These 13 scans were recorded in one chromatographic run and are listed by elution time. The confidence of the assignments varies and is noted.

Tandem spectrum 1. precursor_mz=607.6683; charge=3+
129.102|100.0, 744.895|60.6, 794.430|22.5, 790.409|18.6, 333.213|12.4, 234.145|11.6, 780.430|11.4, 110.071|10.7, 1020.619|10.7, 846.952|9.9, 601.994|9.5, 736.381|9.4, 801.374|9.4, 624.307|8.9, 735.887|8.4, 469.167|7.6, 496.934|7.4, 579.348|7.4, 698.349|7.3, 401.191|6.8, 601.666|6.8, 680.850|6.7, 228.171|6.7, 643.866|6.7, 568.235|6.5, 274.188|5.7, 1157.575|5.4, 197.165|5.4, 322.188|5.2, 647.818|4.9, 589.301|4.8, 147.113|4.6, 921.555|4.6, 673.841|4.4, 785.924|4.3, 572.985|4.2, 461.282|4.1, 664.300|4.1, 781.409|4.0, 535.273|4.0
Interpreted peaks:
110.07 → immonium H
129.10 → y1-H2O
147.11 → y1
601.67 → precursor-H2O+++
601.99 → precursor-NH3+++
624.31 → b12++
673.84 → b13++
781.41 → b15++
Best match: ALTHSGLVHESDVKSIK
Estimated confidence: likely, 65%
Other contenders: KIWTVDTTSASENKLK (long shot, 15%)
Another sequence also explains some of the peaks.
Measured neutral mass: 1819.983 Da

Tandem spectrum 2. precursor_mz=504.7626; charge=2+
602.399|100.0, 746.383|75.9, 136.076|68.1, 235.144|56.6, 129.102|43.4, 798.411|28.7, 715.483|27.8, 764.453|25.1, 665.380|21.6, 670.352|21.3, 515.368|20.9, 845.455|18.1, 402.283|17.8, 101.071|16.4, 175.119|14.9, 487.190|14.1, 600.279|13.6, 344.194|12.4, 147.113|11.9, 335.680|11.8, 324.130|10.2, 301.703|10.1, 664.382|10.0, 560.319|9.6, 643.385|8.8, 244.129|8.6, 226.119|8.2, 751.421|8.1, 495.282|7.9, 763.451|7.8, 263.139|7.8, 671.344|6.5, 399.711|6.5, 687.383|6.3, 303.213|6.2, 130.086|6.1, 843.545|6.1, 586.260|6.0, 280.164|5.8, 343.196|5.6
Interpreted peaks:
129.10 → y1-H2O
130.09 → y1-NH3
136.08 → immonium Y
147.11 → y1
235.14 → a2
263.14 → b2
324.13 → GEH internal
487.19 → GEHY internal
560.32 → y4
586.26 → b5
671.34 → y5-H2O
746.38 → y6
845.46 → y7
Best match: YVGEHYLK
Estimated confidence: near certain, 98%
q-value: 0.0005
Source protein: Carbohydrate binding family 6 (Celly_3114, F0RDX6)
Measured neutral mass: 1007.511 Da

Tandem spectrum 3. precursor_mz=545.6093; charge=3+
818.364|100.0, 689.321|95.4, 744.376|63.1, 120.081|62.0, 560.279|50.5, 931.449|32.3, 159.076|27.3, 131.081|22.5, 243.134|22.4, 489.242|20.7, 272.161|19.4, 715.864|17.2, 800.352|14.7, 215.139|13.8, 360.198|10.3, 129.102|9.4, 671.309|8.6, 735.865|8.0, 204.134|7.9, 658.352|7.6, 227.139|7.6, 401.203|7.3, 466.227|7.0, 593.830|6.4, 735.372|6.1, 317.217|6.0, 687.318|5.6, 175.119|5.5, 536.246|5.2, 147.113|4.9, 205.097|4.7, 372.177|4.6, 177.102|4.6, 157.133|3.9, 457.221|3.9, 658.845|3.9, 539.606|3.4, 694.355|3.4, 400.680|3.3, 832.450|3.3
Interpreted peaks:
131.08 → SA-CO internal
159.08 → SA internal
175.12 → y1
215.14 → LE-CO internal
243.13 → LE internal
272.16 → SAL internal
360.20 → y3
372.18 → LEE internal
400.68 → y7-H2O++
401.20 → SALE internal
457.22 → y8-H2O++
466.23 → y8++
489.24 → y4
560.28 → y5
671.31 → y6-H2O
689.32 → y6
694.36 → y13++
800.35 → y7-H2O
818.36 → y7
931.45 → y8
Best match: EDGIKSALEEAENAR isolated at M+3
Estimated confidence: very likely, 90%
Source protein: ATP synthase subunit b (atpF, F0RHV3)
Measured neutral mass: 1633.806 Da (M+3 peak)

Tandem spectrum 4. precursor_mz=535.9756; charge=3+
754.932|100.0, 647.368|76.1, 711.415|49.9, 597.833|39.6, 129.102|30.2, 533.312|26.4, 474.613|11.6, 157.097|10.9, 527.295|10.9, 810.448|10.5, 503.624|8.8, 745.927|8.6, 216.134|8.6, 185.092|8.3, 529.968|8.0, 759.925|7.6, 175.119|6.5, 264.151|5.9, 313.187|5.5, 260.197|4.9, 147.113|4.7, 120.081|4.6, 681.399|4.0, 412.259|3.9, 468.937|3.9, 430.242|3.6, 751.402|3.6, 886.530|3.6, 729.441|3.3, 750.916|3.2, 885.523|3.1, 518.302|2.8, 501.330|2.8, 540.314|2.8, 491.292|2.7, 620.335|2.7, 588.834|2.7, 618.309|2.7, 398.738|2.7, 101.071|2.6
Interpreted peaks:
157.10 → b3++
175.12 → y1
185.09 → b2
216.13 → SK internal
264.15 → y5++
313.19 → b3
398.74 → b7++
412.26 → b4
430.24 → y4
474.61 → y13+++
503.62 → y14+++
527.30 → y5
529.97 → precursor-H2O+++
533.31 → y10++
540.31 → b10++
597.83 → y11++
647.37 → y12++
711.42 → y13++
745.93 → y14-H2O++
754.93 → y14++
810.45 → y8
Best match: PSKVEVRPSVPPSAR
Estimated confidence: near certain, 99%
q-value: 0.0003
Source protein: 3-oxoacyl-(Acyl-carrier-protein) reductase (Celly_0716, F0RBT3)
Measured neutral mass: 1604.905 Da

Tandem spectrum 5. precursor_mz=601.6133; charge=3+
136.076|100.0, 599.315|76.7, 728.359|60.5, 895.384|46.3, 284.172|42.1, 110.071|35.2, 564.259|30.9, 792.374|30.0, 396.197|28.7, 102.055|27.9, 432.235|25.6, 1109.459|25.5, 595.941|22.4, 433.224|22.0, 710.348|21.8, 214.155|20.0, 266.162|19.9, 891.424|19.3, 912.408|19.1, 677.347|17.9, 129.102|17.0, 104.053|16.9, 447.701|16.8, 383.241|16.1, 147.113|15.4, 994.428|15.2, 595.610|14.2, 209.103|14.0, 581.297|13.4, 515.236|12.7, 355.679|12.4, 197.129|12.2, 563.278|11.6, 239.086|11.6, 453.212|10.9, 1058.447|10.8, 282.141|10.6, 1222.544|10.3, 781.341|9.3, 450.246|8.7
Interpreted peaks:
102.06 → immonium E
104.05 → immonium M
110.07 → immonium H
129.10 → y1-H2O
136.08 → immonium Y
147.11 → y1
209.10 → AH internal
214.16 → a2
266.16 → y2-H2O
282.14 → b5-H2O++
284.17 → y2
355.68 → y6-H2O++
383.24 → y3
396.20 → b7-H2O++
432.24 → b4-H2O
433.22 → b4-NH3
447.70 → b8-H2O++
450.25 → b4
453.21 → SEVH internal
563.28 → b5-H2O
564.26 → b5-NH3
595.61 → precursor-H2O+++
595.94 → precursor-NH3+++
599.32 → y5
677.35 → b6-NH3
710.35 → y6-H2O
728.36 → y6
781.34 → y13++
792.37 → b7-NH3
891.42 → y7
895.38 → b8-NH3
912.41 → b8
994.43 → y8
1058.45 → b9-NH3
1109.46 → y9
1222.54 → y10
Best match: QIAHMLDCYESEVHK
Estimated confidence: very likely, 90%
Source protein: Carbamoyl-phosphate synthase, large subunit (Celly_0164, F0RGH4)
Measured neutral mass: 1801.818 Da

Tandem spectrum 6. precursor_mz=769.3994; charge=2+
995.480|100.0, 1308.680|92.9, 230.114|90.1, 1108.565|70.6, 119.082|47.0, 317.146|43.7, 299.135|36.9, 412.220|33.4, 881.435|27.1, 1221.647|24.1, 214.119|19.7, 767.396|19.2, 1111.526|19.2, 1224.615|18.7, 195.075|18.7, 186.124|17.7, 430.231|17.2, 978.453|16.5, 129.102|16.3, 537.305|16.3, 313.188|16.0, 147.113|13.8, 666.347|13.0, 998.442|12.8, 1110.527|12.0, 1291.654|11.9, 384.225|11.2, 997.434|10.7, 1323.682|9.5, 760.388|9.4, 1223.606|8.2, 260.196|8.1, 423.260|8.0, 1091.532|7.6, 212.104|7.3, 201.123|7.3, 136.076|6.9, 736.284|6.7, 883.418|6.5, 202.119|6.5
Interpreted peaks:
129.10 → y1-H2O
136.08 → immonium Y
147.11 → y1
201.12 → SL internal
202.12 → a2
212.10 → b2-H2O
230.11 → b2
260.20 → y2
299.14 → b3-H2O
317.15 → b3
412.22 → b4-H2O
423.26 → y3
430.23 → b4
537.31 → y4
666.35 → y5
760.39 → precursor-H2O++
767.40 → y6
881.44 → y7
978.45 → y8-NH3
995.48 → y8
1091.53 → y9-NH3
1108.57 → y9
1221.65 → y10
1291.65 → y11-NH3
1308.68 → y11
Best match: TQSLINNTENYLK
Estimated confidence: near certain, 99%
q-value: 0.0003
Source protein: Outer membrane protein assembly complex, YaeT protein (Celly_1946, F0RD67)
Measured neutral mass: 1536.784 Da

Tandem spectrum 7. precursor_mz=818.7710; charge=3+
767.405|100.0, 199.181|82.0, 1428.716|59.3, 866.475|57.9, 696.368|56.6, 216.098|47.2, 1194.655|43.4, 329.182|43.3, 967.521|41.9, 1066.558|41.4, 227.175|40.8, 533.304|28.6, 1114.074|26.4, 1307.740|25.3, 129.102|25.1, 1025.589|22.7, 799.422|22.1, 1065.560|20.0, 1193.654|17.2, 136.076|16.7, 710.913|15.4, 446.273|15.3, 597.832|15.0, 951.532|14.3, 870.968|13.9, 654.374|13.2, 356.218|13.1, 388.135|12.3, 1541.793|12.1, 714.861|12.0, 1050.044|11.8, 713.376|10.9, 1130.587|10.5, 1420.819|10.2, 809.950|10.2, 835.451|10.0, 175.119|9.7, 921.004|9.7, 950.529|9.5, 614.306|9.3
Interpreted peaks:
136.08 → immonium Y
175.12 → y1
199.18 → a2
227.18 → b2
356.22 → b3
388.14 → EEE internal
446.27 → y4
533.30 → y5
614.31 → b5
696.37 → y6
713.38 → b6
714.86 → y13++
767.41 → y7
835.45 → y15++
866.48 → y8
870.97 → y16++
967.52 → y9
1025.59 → b9
1114.07 → y20++
1130.59 → y10
1428.72 → y13
1541.79 → y14
Best match: IIEEEVAKLPSNYTVAYSGLTR isolated at M+1
Estimated confidence: near certain, 99%
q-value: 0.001
Source protein: Transporter, hydrophobe/amphiphile efflux-1 (HAE1) family (Celly_2348, F0RGW3)
Measured neutral mass: 2453.291 Da (M+1 peak)

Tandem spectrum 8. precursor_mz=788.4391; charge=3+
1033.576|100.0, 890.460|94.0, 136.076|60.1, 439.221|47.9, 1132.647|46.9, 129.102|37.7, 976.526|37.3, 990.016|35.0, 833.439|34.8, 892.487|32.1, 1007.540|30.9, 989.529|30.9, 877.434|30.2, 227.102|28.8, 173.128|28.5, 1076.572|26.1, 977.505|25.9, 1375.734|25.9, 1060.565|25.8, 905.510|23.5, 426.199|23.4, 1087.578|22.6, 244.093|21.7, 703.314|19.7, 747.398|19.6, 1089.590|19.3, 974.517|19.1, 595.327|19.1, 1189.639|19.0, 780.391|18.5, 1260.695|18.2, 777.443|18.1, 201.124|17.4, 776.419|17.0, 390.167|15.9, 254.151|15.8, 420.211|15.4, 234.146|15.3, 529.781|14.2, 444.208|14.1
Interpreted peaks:
129.10 → y1-H2O
136.08 → immonium Y
420.21 → y4
444.21 → ENVT internal
529.78 → b9-H2O++
595.33 → b10++
776.42 → y8
833.44 → y9
890.46 → y10
989.53 → y11
1060.57 → y12
1076.57 → b9
1189.64 → b10
Best match: VIKEENVTYLLAVGGGSVIDGTK isolated at M+1
Estimated confidence: very likely, 90%
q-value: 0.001
Source protein: Alcohol dehydrogenase (NADP(+)) (Celly_2841, F0RBK8)
Measured neutral mass: 2362.295 Da (M+1 peak)

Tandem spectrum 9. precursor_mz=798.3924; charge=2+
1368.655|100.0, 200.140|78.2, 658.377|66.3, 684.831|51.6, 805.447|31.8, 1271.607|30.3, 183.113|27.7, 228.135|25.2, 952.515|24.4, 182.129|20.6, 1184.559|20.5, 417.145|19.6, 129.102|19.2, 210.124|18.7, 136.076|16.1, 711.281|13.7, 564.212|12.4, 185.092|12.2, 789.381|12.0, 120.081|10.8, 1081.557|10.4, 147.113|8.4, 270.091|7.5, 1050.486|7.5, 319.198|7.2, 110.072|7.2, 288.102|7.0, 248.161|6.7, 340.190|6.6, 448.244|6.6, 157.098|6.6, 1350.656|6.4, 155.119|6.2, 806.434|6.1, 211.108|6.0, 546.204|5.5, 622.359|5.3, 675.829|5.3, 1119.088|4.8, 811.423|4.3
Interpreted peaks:
120.08 → immonium F
129.10 → y1-H2O
147.11 → y1
157.10 → PS-CO internal
185.09 → PS internal
200.14 → a2
210.12 → b2-H2O
211.11 → b2-NH3
228.14 → b2
248.16 → y2
270.09 → PSC-H2O internal
288.10 → PSC internal
319.20 → y3
340.19 → PLE internal
417.15 → PSCE internal
448.24 → y4
564.21 → PSCEF internal
658.38 → y6
675.83 → y12-H2O++
684.83 → y12++
711.28 → PSCEFF internal
789.38 → precursor-H2O++
805.45 → y7
952.52 → y8
1081.56 → y9
1184.56 → y10
1271.61 → y11
1368.66 → y12
Best match: QVPSCEFFPLEATK
Estimated confidence: very likely, 90%
Source protein: UDP-glucose 4-epimerase (Celly_2633, F0R9V5)
Measured neutral mass: 1594.770 Da

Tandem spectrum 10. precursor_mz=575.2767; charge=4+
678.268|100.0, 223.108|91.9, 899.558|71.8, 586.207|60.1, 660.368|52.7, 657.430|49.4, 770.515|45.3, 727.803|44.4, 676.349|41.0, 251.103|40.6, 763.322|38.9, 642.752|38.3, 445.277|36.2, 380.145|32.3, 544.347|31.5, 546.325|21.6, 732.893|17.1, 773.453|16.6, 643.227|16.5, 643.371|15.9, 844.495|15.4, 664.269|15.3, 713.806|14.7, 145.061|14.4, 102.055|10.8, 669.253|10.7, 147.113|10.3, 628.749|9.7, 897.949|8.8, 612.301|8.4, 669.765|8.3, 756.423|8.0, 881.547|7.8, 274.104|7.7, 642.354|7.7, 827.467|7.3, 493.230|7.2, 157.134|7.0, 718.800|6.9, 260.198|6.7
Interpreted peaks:
102.06 → immonium E
145.06 → b2
147.11 → y1
260.20 → y2
274.10 → b3
445.28 → y4
546.33 → y5
642.35 → y6-H2O
660.37 → y6
676.35 → y13++
732.89 → y14++
756.42 → y7-NH3
773.45 → y7
827.47 → y8-NH3
844.50 → y8
897.95 → y17++
Best match: SGETEDNTIADLAVALNTGQIK plus a calcium ion in place of two protons (+37.947 Da), site not determined
Estimated confidence: very likely, 90%
Source protein: Enolase (eno, F0RF21)
Measured neutral mass: 2297.078 Da

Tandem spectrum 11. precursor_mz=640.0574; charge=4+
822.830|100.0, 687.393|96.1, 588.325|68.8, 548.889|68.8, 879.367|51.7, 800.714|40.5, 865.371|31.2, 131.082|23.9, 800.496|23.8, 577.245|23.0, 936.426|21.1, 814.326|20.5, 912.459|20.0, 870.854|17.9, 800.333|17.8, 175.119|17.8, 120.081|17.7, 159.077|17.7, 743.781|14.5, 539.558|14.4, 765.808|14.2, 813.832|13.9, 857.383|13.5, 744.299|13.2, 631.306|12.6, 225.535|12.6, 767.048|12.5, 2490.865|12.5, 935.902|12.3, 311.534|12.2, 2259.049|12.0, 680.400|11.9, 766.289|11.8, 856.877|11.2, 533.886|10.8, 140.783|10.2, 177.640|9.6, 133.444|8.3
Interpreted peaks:
120.08 → immonium F
131.08 → a2
159.08 → b2
175.12 → y1
588.33 → y4
687.39 → y5
765.81 → b13++
766.29 → b7-NH3
813.83 → b14-H2O++
814.33 → b14-NH3++
822.83 → b14++
870.85 → b15-NH3++
879.37 → b15++
935.90 → b16++
Best match: SATDKELENFENNNLLVNWIR with a calcium ion in place of two protons (+37.947 Da) (unlocalised)
Estimated confidence: toss-up, 40%
Measured neutral mass: 2556.200 Da

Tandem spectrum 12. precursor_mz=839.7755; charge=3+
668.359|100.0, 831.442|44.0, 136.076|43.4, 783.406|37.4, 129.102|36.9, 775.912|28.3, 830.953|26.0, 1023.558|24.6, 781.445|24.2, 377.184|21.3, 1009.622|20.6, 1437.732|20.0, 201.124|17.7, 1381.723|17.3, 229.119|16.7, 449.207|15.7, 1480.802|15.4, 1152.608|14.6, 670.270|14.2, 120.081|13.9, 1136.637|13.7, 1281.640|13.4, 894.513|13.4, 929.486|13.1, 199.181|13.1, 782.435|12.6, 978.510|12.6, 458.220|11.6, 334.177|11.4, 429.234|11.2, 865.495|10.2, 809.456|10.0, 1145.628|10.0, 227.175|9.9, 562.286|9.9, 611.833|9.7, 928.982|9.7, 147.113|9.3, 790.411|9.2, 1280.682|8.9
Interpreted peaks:
129.10 → y1-H2O
136.08 → immonium Y
147.11 → y1
199.18 → LL-CO internal
201.12 → a2
227.18 → LL internal
229.12 → b2
334.18 → YGL internal
377.18 → VNY internal
449.21 → b4
458.22 → y3
562.29 → b5
668.36 → y5
781.45 → y6
894.51 → y7
928.98 → y15++
929.49 → y15++ isotope
978.51 → y16++
1023.56 → y8
1152.61 → y9
1280.68 → y10
1381.72 → y11
1480.80 → y12
Best match: LDYGLVNYVVTQEELLPLC[+71.0371]HK
Estimated confidence: very likely, 90%
Source protein: Enoyl-CoA hydratase (Celly_1624, F0RAA4)
Measured neutral mass: 2516.305 Da

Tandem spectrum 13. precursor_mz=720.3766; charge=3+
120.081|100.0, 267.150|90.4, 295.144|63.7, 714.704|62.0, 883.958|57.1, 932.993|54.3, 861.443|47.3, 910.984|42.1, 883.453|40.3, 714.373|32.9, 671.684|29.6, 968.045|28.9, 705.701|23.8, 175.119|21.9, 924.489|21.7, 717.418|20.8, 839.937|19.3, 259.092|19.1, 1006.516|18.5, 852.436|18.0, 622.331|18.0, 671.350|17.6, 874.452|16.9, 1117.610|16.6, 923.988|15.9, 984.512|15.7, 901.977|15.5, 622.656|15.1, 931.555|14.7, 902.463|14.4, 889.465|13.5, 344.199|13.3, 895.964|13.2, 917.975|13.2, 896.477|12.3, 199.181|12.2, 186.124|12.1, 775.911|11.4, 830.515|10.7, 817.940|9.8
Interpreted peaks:
120.08 → immonium F
175.12 → y1
267.15 → a2
295.14 → b2
622.33 → y16+++
671.35 → y17+++
671.68 → y17+++ isotope
714.37 → precursor-H2O+++
714.70 → precursor-NH3+++
717.42 → y6
830.52 → y7
839.94 → y14++
874.45 → y15-H2O++
883.45 → y15++
883.96 → y15++ isotope
923.99 → y16-H2O++
924.49 → y16-H2O++ isotope
931.56 → y8
932.99 → y16++
1006.52 → y17++
Best match: FFVSEEILPQTLSLLQTR, carrying a calcium ion in place of two protons (+37.947 Da) at an undetermined site
Estimated confidence: toss-up, 40%
Measured neutral mass: 2158.108 Da

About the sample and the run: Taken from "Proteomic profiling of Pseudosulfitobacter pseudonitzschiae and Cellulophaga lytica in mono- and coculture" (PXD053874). The study covers Cellulophaga lytica and Pseudosulfitobacter pseudonitzschiae. Recorded for this sample: material: cells from agar colonies; medium: RMAR agar (1.2% agar). The proteins underwent trypsin digestion. The instrument was Orbitrap Exploris 480, and the fragmentation method was HCD.